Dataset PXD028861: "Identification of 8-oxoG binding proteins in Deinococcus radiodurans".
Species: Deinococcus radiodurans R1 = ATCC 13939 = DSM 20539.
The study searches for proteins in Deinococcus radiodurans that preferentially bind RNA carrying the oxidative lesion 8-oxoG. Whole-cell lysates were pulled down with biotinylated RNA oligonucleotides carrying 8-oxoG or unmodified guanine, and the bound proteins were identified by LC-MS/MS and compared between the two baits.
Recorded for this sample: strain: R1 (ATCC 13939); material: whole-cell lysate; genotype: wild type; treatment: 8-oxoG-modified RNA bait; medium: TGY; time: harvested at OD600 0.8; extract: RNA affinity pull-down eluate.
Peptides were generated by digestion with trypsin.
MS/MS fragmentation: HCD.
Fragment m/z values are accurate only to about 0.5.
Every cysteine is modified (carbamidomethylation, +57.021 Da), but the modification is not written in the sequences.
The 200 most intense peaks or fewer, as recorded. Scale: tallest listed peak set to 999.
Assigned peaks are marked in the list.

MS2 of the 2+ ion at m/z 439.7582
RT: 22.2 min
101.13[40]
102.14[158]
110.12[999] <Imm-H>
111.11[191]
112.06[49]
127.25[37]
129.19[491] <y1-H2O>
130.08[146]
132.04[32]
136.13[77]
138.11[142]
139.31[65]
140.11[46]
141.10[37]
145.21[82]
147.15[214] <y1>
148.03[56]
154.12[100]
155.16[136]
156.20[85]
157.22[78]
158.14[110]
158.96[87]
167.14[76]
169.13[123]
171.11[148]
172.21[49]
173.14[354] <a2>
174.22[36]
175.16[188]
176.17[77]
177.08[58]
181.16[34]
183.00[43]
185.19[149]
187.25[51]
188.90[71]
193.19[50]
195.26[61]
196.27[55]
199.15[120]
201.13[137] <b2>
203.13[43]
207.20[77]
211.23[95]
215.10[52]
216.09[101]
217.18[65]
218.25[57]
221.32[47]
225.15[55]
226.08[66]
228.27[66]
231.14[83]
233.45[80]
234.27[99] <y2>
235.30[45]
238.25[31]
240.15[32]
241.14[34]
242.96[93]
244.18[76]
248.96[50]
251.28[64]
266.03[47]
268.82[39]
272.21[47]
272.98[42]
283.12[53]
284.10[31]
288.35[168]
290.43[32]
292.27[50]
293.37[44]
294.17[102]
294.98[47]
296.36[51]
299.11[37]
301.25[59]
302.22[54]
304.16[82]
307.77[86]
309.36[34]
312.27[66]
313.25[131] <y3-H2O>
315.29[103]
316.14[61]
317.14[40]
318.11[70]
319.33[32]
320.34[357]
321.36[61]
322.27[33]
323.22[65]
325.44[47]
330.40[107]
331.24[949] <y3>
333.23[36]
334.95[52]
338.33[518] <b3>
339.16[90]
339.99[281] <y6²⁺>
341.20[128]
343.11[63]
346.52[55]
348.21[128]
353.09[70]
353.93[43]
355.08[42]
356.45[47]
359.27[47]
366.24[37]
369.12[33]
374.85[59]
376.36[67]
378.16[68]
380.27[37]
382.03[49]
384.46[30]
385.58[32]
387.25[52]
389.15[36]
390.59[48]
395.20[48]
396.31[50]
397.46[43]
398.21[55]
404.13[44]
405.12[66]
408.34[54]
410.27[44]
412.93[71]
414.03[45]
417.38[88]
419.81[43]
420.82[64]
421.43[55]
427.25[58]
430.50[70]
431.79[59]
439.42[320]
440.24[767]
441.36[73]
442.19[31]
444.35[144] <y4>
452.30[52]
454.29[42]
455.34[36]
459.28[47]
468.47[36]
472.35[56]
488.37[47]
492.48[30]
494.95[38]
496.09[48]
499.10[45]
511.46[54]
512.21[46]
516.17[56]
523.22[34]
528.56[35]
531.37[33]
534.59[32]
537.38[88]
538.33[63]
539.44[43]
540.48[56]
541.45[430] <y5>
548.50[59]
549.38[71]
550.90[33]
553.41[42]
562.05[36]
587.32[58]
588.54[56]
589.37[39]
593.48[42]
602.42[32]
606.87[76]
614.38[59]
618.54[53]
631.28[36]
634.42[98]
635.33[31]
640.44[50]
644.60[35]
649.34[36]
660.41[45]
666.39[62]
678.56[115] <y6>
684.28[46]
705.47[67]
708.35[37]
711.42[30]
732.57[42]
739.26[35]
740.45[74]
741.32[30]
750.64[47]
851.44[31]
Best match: SLHPLPSK
Probability: 99%
Molecular formula: C40H67N11O11; Matched intensity: 28%; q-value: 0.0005; Organism: Deinococcus radiodurans; Precursor neutral mass: 877.502 Da; Order not shown by the fragments: S1-L2